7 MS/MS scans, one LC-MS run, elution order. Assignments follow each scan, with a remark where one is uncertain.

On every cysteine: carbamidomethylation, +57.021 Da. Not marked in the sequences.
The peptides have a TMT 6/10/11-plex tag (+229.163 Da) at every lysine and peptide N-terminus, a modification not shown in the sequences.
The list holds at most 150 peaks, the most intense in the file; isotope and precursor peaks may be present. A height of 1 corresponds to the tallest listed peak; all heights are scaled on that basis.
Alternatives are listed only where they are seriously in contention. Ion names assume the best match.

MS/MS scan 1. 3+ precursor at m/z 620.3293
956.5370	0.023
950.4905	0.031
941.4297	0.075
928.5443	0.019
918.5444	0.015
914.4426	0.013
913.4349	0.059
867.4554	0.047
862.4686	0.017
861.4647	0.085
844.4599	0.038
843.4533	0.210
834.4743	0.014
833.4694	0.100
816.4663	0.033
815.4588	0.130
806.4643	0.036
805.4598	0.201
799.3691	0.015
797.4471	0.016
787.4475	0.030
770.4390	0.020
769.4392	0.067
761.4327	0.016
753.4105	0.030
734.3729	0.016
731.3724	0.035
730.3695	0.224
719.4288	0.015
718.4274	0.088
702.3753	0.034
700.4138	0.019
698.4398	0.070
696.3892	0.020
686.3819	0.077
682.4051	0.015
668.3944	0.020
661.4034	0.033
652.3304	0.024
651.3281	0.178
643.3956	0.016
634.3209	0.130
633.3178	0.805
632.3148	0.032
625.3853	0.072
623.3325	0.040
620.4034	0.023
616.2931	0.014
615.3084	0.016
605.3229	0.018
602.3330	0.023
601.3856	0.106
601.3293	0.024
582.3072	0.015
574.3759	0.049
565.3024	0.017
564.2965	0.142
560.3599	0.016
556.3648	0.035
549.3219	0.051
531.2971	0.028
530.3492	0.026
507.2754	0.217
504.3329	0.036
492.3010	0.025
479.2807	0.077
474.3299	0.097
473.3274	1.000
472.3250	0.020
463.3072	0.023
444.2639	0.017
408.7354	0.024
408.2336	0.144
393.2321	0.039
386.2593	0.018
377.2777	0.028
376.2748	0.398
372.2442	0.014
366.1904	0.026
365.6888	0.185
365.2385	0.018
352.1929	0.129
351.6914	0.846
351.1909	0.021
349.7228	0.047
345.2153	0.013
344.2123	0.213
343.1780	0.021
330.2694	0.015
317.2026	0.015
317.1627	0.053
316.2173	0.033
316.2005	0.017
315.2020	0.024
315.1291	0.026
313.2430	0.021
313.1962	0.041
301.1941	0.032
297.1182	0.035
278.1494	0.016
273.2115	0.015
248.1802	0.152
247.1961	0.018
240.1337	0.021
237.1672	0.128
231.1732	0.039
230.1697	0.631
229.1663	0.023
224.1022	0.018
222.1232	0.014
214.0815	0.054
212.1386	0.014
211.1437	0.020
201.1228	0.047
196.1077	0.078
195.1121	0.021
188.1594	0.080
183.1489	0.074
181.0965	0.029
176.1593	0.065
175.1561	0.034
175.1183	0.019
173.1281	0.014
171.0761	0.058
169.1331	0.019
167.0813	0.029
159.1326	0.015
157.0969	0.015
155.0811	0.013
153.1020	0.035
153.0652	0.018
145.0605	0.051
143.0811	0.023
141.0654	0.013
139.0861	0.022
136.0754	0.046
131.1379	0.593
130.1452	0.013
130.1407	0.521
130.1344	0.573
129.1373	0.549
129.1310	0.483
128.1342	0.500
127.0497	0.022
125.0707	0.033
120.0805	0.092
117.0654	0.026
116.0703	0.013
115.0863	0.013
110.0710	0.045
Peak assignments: int(SG-CO) (117.07); int(SG-H2O) (127.05); tag reporter (128.13); tag reporter (129.13); tag reporter (129.14); tag reporter (130.13); tag reporter (130.14); tag reporter (130.15); tag reporter (131.14); Imm-Y (136.08); int(SG) (145.06); int(IS-CO) (173.13); int(PL-CO) (183.15); int(IS) (201.12); int(PL) (211.14); whole tag (230.17); whole tag M+1 (231.17); y2^2 (237.17); a1 (316.22); b1 (344.21); b1 M+1 (345.22); y1 (376.27); y1 M+1 (377.28); y2 (473.33); y2 M+1 (474.33); a2 (479.28); b2 (507.28); y3-H2O (556.36); b3 (564.30); b3 M+1 (565.30); y3 (574.38); b4-H3PO4 (633.32); b4-H3PO4 M+1 (634.32); y4-H2O (643.40); y4 (661.40); y5-H2O (700.41); y5 (718.43); y5 M+1 (719.43); b5-H3PO4 (730.37); b5-H3PO4 M+1 (731.37); y6-H2O (787.45); y6 (805.46); y6 M+1 (806.46); b6-H3PO4 (843.45); b6-H3PO4 M+1 (844.46); a6 (913.43); a6 M+1 (914.44); y7 (918.54); b6 (941.43); b7-H3PO4 (956.54)
Candidates:
#1 NYGS(+79.97)PLISGSTPK (99%)
Elemental formula: C74[13C]8H134N17[15N]2O27P | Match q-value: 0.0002 | Order taken from the database: S4-L6

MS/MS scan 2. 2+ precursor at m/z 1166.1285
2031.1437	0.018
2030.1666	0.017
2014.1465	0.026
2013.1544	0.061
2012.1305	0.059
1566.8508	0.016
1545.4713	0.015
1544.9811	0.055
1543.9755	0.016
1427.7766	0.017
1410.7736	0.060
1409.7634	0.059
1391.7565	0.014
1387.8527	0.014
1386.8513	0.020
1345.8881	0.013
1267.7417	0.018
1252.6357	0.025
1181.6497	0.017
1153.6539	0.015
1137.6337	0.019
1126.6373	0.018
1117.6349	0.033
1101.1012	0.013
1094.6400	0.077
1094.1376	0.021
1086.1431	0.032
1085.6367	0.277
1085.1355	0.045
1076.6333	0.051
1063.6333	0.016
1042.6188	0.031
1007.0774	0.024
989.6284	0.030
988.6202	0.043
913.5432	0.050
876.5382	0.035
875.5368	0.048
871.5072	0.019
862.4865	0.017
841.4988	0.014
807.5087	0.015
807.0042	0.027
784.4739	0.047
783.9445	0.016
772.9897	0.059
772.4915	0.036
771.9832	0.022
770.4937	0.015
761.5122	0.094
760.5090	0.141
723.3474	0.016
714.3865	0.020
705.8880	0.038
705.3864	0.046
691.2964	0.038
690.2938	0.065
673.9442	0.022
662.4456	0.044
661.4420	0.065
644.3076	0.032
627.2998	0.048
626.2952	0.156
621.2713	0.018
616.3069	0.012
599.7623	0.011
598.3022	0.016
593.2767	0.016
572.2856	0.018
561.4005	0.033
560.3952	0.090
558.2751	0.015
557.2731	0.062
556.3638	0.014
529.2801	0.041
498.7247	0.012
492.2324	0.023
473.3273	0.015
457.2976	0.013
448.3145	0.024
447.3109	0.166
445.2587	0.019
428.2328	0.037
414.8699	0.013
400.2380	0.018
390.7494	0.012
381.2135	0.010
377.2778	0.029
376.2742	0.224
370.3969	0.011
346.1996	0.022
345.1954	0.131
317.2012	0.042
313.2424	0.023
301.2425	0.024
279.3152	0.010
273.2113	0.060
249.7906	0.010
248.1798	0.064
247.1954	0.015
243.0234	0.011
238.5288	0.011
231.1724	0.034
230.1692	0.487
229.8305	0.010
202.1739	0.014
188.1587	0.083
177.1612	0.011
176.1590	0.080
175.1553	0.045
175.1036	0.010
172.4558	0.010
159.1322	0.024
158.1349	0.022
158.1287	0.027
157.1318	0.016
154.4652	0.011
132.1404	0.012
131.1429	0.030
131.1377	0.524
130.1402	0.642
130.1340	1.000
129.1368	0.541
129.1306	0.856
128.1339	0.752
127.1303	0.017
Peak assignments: tag reporter (127.13); tag reporter (128.13); tag reporter (129.13); tag reporter (129.14); tag reporter (130.13); tag reporter (130.14); tag reporter (131.14); tag reporter (131.14); tag reporter M+1 (132.14); whole tag (230.17); whole tag M+1 (231.17); a1 (317.20); b1 (345.20); b1 M+1 (346.20); y1 (376.27); y1 M+1 (377.28); b2-CH4SO (428.23); y2 (447.31); y2 M+1 (448.31); b2 (492.23); int(PTK) (556.36); b3-CH4SO (557.27); b3-CH4SO M+1 (558.28); y3 (560.40); y3 M+1 (561.40); a3 (593.28); b3 (621.27); y4 (661.44); y4 M+1 (662.45); b4-H3PO4 (690.29); b4-H3PO4 M+1 (691.30); y5 (760.51); y5 M+1 (761.51); y10^2 (772.49); y10^2 M+1 (772.99); int(PTKLD) (784.47); y11-H3PO4^2 (807.00); y11-H3PO4^2 M+1 (807.51); y6 (875.54); y6 M+1 (876.54); y7 (988.62); y7 M+1 (989.63); y8 (1345.89); y10 (1543.98)
Candidates:
#1 DM(+15.99)ES(+79.97)PTKLDVTLAK (99%)
Elemental formula: C90[13C]12H175N19[15N]3O34PS | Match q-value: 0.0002 | Order taken from the database: P5-T6

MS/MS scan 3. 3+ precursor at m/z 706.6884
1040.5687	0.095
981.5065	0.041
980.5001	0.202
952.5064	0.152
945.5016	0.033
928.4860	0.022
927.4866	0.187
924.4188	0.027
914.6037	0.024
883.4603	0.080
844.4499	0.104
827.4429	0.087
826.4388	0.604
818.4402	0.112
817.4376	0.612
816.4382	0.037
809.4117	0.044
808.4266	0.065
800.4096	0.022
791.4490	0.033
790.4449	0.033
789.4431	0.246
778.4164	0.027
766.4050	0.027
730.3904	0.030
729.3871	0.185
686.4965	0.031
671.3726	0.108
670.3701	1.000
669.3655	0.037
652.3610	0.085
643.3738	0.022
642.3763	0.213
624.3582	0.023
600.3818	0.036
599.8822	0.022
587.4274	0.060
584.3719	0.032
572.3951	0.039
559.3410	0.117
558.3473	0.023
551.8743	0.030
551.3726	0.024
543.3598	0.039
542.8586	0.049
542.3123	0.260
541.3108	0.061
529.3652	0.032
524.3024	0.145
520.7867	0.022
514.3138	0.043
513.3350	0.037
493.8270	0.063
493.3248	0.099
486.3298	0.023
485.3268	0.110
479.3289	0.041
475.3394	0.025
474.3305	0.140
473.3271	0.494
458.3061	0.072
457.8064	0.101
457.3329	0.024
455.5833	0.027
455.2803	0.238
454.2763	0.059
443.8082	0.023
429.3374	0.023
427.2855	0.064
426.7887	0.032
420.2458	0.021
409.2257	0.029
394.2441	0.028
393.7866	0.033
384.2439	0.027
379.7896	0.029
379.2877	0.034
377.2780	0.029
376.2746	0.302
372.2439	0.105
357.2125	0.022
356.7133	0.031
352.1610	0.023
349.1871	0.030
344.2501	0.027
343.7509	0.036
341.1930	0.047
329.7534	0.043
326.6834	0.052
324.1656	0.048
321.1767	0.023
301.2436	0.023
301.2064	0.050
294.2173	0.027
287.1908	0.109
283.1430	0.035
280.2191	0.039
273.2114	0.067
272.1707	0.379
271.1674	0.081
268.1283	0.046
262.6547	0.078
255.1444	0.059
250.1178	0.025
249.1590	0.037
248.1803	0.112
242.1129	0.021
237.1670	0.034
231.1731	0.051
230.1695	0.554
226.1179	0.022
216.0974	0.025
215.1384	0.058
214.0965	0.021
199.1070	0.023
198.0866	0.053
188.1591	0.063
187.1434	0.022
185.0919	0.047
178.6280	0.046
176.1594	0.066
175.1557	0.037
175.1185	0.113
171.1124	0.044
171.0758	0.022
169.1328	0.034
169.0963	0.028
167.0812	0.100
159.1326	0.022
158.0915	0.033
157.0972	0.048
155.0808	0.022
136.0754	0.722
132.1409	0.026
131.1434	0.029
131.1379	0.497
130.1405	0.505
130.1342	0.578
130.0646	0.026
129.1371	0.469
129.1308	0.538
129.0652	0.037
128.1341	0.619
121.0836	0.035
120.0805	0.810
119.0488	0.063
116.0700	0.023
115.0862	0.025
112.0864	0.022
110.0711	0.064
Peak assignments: Imm-R-NH3 (112.09); Imm-F (120.08); Imm-F M+1 (121.08); tag reporter (128.13); tag reporter (129.13); tag reporter (129.14); tag reporter (130.13); tag reporter (130.14); tag reporter (131.14); tag reporter (131.14); tag reporter M+1 (132.14); Imm-Y (136.08); int(PS-CO) (157.10); y1-NH3 (158.09); int(PS-H2O) (167.08); int(PA) (169.10); int(TP-CO) (171.11); y1 (175.12); int(PS) (185.09); int(IT-CO) (187.14); int(SQ-H2O) (198.09); int(TP) (199.11); int(IT) (215.14); int(SQ) (216.10); whole tag (230.17); whole tag M+1 (231.17); y2-NH3 (255.14); y2 (272.17); b1 (287.19); y3-H3PO4 (341.19); b2 (384.24); a3 (427.29); y4-H3PO4 (454.28); b3 (455.28); a4 (514.31); y10-H3PO4^2 (520.79); b4-H2O (524.30); y5-H3PO4 (541.31); b4 (542.31); a5 (642.38); a5 M+1 (643.37); b5-H2O (652.36); b5 (670.37); b5 M+1 (671.37); y7-H3PO4 (729.39); y7-H3PO4 M+1 (730.39); a6 (789.44); a6 M+1 (790.44); a6 M+2 (791.45); b6-NH3 (800.41); b6 (817.44); b6 M+1 (818.44); y8-H3PO4 (826.44); y8-H3PO4 M+1 (827.44); y8 (924.42); y9-H3PO4 (927.49); y9-H3PO4 M+1 (928.49); a7 (952.51); b7 (980.50); b7 M+1 (981.51); y10-H3PO4 (1040.57)
Candidates:
#1 GPASQFYITPSTSLS(+79.97)PR (98%)
Elemental formula: C89[13C]4H146N22[15N]O31P | Order taken from the database: I8-T9, P10-S15

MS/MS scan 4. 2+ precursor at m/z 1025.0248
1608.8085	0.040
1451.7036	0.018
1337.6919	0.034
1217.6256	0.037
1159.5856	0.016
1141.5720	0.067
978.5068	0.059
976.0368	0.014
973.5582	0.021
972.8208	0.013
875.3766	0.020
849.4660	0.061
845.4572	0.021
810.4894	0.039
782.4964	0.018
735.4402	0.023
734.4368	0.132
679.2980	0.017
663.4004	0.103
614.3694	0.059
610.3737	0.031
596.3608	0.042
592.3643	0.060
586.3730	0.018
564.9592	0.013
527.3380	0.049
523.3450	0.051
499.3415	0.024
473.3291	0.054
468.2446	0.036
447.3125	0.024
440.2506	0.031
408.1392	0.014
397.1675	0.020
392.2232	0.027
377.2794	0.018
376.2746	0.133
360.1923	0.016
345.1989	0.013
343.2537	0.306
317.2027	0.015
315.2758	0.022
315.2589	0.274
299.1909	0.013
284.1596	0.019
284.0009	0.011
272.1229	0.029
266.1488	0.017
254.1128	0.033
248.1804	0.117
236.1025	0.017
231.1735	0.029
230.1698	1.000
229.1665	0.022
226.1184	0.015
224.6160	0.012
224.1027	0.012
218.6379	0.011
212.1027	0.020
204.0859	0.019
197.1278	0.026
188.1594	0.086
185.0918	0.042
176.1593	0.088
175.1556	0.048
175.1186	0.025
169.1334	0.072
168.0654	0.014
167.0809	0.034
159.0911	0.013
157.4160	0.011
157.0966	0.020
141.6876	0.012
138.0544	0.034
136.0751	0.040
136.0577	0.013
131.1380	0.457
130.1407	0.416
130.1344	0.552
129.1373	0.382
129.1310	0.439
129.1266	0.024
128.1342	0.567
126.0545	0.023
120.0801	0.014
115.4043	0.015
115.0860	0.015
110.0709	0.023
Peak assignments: Imm-F (120.08); tag reporter (128.13); tag reporter (129.13); tag reporter (129.13); tag reporter (129.14); tag reporter (130.13); tag reporter (130.14); tag reporter (131.14); Imm-Y (136.08); int(PS-CO) (157.10); int(PS-H2O) (167.08); int(PV-CO) (169.13); int(PS) (185.09); int(PV) (197.13); whole tag (230.17); whole tag M+1 (231.17); int(PSS-H2O) (254.11); int(SPV-H2O) (266.15); int(PSS) (272.12); int(SPV) (284.16); a1 (315.26); b1 (343.25); int(PVY) (360.19); y1 (376.27); y1 M+1 (377.28); int(YED) (408.14); int(PSSPV) (468.24); a3 (499.34); y2 (523.35); b3 (527.34); a4 (586.37); y3-H3PO4 (592.36); b4-H2O (596.36); b4 (614.37); y4-H3PO4 (663.40); y5-H3PO4 (734.44); y5-H3PO4 M+1 (735.44); a6 (782.50); b6 (810.49); y6-H3PO4 (849.47); b7 (973.56); prec-H3PO4^2 (976.04); y7-H3PO4 (978.51); y8-H3PO4 (1141.57); b9 (1217.63); y10-H3PO4 (1337.69); y13-H3PO4 (1608.81)
Candidates:
#1 LPSSPVYEDAAS(+79.97)FK (99%)
Elemental formula: C85[13C]8H144N17[15N]2O30P | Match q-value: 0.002 | Order taken from the database: P2-S3, P5-V6, E8-D9, A10-S12

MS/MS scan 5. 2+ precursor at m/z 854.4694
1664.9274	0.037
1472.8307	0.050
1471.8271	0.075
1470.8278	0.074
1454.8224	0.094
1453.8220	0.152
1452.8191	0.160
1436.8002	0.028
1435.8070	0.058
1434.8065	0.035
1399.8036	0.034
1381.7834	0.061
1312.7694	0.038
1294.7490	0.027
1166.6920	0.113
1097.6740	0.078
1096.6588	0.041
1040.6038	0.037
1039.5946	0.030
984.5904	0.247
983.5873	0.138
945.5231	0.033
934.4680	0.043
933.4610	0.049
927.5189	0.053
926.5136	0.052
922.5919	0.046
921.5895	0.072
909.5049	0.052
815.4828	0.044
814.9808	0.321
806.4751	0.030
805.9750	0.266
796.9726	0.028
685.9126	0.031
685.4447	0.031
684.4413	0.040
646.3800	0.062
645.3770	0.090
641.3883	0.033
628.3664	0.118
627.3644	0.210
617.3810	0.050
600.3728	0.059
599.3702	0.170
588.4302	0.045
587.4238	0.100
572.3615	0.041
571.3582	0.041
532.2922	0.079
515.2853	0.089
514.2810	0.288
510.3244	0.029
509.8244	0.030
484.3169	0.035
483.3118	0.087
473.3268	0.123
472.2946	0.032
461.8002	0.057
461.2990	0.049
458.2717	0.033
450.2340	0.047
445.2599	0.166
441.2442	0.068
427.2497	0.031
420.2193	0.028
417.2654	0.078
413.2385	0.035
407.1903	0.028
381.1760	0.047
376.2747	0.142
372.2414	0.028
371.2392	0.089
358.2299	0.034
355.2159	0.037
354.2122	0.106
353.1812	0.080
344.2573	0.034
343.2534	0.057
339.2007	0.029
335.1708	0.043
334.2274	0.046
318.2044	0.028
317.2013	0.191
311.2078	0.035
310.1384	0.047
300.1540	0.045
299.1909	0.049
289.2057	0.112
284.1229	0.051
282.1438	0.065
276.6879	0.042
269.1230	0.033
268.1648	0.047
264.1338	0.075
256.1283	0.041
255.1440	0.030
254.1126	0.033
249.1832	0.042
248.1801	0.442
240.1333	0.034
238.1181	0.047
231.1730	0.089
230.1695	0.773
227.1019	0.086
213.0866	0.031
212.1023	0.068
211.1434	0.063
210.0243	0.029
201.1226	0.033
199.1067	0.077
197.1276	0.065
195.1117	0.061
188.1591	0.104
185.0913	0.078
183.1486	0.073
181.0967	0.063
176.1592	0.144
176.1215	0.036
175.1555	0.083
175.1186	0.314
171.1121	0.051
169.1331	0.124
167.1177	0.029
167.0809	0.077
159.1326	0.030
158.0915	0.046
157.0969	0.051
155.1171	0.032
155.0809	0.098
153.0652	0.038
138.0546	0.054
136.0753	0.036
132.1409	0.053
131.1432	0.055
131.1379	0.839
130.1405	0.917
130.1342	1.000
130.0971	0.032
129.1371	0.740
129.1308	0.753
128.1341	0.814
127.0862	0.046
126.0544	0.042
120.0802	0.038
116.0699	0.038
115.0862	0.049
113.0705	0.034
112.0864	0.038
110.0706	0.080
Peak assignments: Imm-R-NH3 (112.09); tag reporter (128.13); tag reporter (129.13); tag reporter (129.14); tag reporter (130.13); tag reporter (130.14); tag reporter (131.14); tag reporter (131.14); tag reporter M+1 (132.14); y1-NH3 (158.09); y1 (175.12); y1 M+1 (176.12); whole tag (230.17); whole tag M+1 (231.17); int(PTT-H2O) (282.14); a1 (289.21); int(PTT) (300.15); b1 (317.20); b1 M+1 (318.20); y3-NH3 (354.21); y3-NH3 M+1 (355.22); y3 (371.24); y3 M+1 (372.24); int(LPTT) (413.24); a2 (417.27); b2-H2O (427.25); y4-NH3 (441.24); b2 (445.26); y4 (458.27); b3-H3PO4 (514.28); b3-H3PO4 M+1 (515.29); y5 (571.36); b4-H3PO4 (627.36); b4-H3PO4 M+1 (628.37); y6 (684.44); y6 M+1 (685.44); b7-H3PO4 (926.51); b7-H3PO4 M+1 (927.52); y9 (983.59); b8-H3PO4 (1039.59); b8-H3PO4 M+1 (1040.60)
Candidates:
#1 SQS(+79.97)LPTTLLSPVR (90%)
#2 SQSLPT(+79.97)TLLSPVR (5%)
Elemental formula: C69[13C]4H128N18[15N]O25P | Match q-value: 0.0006 | Order taken from the database: S3-L4, P5-T7, P11-V12

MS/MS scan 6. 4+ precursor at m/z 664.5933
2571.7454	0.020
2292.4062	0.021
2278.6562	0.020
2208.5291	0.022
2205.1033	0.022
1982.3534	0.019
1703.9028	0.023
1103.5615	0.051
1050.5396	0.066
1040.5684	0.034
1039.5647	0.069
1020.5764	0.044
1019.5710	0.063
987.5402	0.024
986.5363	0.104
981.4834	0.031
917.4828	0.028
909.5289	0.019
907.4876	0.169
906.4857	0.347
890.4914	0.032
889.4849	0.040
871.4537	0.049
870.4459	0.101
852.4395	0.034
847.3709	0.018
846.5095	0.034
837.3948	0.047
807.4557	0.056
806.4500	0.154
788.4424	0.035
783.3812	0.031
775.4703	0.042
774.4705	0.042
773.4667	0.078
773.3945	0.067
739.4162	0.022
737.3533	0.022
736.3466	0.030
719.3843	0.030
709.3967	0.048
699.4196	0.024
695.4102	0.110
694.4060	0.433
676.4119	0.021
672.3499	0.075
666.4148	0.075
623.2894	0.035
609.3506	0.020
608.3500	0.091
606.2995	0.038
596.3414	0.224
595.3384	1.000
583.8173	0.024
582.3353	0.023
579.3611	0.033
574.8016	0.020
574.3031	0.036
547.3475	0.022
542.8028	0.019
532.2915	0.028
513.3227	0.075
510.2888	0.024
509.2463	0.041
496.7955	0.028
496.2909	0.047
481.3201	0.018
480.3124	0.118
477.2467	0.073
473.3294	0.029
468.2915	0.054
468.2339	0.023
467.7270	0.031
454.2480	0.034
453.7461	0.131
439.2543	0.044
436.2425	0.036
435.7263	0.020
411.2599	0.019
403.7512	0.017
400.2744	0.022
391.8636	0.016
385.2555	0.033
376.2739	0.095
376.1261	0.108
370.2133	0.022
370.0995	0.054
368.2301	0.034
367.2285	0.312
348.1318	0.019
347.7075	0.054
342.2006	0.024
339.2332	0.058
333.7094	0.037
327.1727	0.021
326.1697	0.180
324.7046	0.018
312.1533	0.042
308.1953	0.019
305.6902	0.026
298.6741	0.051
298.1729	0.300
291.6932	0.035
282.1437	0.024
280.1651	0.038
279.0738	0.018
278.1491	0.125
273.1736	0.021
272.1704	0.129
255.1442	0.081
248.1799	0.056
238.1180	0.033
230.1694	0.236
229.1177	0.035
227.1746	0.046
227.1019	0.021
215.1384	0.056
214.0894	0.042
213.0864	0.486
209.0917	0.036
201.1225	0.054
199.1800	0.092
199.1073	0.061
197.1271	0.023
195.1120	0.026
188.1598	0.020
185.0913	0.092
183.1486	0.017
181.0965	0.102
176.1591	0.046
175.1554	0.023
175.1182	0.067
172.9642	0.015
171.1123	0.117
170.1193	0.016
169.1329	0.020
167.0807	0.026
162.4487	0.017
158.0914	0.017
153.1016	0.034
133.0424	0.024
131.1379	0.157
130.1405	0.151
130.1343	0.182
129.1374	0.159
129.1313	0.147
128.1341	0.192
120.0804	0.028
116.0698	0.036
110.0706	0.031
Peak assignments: Imm-H (110.07); tag reporter (128.13); tag reporter (129.13); tag reporter (129.14); tag reporter (130.13); tag reporter (130.14); tag reporter (131.14); y1-NH3 (158.09); int(VP-CO) (169.13); int(TP-CO) (171.11); y1 (175.12); int(TP-H2O) (181.10); int(PD-CO) (185.09); int(PP) (195.11); int(VP) (197.13); int(TP) (199.11); int(II-CO) (199.18); int(LD-CO) (201.12); int(PD) (213.09); int(PD) M+1 (214.09); int(IT) (215.14); int(II) (227.17); int(LD) (229.12); whole tag (230.17); y2-NH3 (255.14); y2 (272.17); y2 M+1 (273.17); int(PT(+79.97)) (279.07); b3^2 (298.17); b3^2 M+1 (298.67); int(DVP) (312.15); int(PDI) (326.17); int(PDI) M+1 (327.17); a1 (339.23); int(DII) (342.20); b4^2 (347.71); b1 (367.23); b1 M+1 (368.23); int(PPT(+79.97)) (376.13); y3 (385.26); y8-CH4SO^2 (435.73); int(PDII) (439.25); b6^2 (453.75); b6^2 M+1 (454.25); y8^2 (467.73); y4-CH4SO (468.29); b2 (480.31); b2 M+1 (481.32); y9-H3PO4^2 (509.25); b7^2 (510.29); y4 (532.29); b3 (595.34); b3 M+1 (596.34); y11-H3PO4^2 (606.30); a4 (666.41); y6-CH4SO (672.35); b4 (694.41); b4 M+1 (695.41); y6 (736.35); y6 M+1 (737.35); y7-CH4SO (773.39); y7 (837.39); y8-CH4SO (870.45); y8-CH4SO M+1 (871.45); b6 (906.49); b6 M+1 (907.49); y17^2 (981.48); b7 (1019.57); b7 M+1 (1020.58); b13-H2O (1703.90)
Candidates:
#1 HLDVPDIIITPPT(+79.97)PTGM(+15.99)M(+15.99)LPR (90%)
#2 HLDVPDIIIT(+79.97)PPTPTGM(+15.99)M(+15.99)LPR (5%)
Elemental formula: C112[13C]4H193N27[15N]O36PS2 | Order taken from the database: P5-D6, I8-T13, G16-M17

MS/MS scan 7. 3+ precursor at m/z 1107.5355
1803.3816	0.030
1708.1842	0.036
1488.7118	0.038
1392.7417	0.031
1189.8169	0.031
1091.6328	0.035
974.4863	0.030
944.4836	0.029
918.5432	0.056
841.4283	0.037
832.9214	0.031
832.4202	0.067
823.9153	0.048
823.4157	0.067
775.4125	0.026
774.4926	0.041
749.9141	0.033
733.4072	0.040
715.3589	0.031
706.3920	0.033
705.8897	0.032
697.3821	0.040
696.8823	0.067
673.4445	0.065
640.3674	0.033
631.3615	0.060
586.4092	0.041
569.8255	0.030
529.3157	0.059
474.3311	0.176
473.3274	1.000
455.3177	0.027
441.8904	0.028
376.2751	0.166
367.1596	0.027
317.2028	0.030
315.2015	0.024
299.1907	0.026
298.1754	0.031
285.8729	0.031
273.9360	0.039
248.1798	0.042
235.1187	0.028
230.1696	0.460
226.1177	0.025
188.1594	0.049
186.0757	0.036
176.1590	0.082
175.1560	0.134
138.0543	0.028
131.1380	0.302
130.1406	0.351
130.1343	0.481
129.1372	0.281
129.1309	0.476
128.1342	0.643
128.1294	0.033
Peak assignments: tag reporter (128.13); tag reporter (128.13); tag reporter (129.13); tag reporter (129.14); tag reporter (130.13); tag reporter (130.14); tag reporter (131.14); whole tag (230.17); int(SIP) (298.18); b1 (317.20); y1 (376.28); y2-H2O (455.32); y2 (473.33); y2 M+1 (474.33); y3 (586.41); b7-H3PO4^2 (631.36); y4 (673.44); b8-H3PO4^2 (696.88); b8-H3PO4^2 M+1 (697.38); y5 (774.49); b11-H3PO4^2 (841.43); y7 (918.54)
Candidates:
#1 SFS(+79.97)KEELMSSDLEET(+79.97)AGSTSIPK (55%)
#2 SFSKEELMS(+79.97)SDLEET(+79.97)AGSTSIPK (10%)
#3 SFSKEELMSS(+79.97)DLEET(+79.97)AGSTSIPK (10%)
#4 S(+79.97)FSKEELMSSDLEET(+79.97)AGSTSIPK (10%)

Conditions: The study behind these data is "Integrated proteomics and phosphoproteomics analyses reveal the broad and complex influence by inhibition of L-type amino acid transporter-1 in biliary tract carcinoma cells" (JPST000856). Material from Homo sapiens was analysed. Experimental condition: strain: KKU-213; material: biliary tract cancer cells; extract: IMAC phosphopeptide enrichment. The proteins had been digested by trypsin. Recorded on Q Exactive.